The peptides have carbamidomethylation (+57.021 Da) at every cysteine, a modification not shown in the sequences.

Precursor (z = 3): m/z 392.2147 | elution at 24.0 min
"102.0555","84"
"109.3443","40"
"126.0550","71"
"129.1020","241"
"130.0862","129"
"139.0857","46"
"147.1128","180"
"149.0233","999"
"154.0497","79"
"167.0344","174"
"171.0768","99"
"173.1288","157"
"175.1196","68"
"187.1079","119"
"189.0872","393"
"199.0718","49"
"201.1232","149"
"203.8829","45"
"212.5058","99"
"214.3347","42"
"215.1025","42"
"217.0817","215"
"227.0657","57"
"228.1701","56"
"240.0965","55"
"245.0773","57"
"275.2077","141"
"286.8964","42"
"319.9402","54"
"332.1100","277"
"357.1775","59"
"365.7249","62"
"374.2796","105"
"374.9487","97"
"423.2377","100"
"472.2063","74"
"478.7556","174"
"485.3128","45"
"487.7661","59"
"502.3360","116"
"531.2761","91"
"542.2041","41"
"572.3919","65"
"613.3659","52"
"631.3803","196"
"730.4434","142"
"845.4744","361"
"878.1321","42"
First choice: LSEDVEQVKK
Estimated probability: 99%
Formula: C50H87N13O19
Precursor neutral mass: 1173.622 Da
What each peak is:
"102.0555","84" immonium E
"109.3443","40" ?
"126.0550","71" ?
"129.1020","241" y1-H2O
"130.0862","129" y1-NH3
"139.0857","46" ?
"147.1128","180" y1
"149.0233","999" ?
"154.0497","79" ?
"167.0344","174" ?
"171.0768","99" ?
"173.1288","157" a2
"175.1196","68" ?
"187.1079","119" ?
"189.0872","393" ?
"199.0718","49" ?
"201.1232","149" b2
"203.8829","45" ?
"212.5058","99" ?
"214.3347","42" ?
"215.1025","42" ?
"217.0817","215" ?
"227.0657","57" ?
"228.1701","56" ?
"240.0965","55" ?
"245.0773","57" ?
"275.2077","141" y2
"286.8964","42" ?
"319.9402","54" ?
"332.1100","277" int(SED)
"357.1775","59" int(VEQ)
"365.7249","62" y6++
"374.2796","105" y3
"374.9487","97" ?
"423.2377","100" y7++
"472.2063","74" int(DVEQ)
"478.7556","174" y8-H2O++
"485.3128","45" y4-NH3
"487.7661","59" y8++
"502.3360","116" y4
"531.2761","91" y9++
"542.2041","41" ?
"572.3919","65" ?
"613.3659","52" y5-H2O
"631.3803","196" y5
"730.4434","142" y6
"845.4744","361" y7
"878.1321","42" ?

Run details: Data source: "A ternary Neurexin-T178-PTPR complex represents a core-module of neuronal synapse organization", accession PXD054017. The study's record names Mus musculus and Rattus norvegicus. Conditions of this sample: genotype: T178B knockdown (shRNA); treatment: affinity purification with anti-PTPRS; method: Q Exactive HF-X, HCD top25. The digest was prepared with trypsin.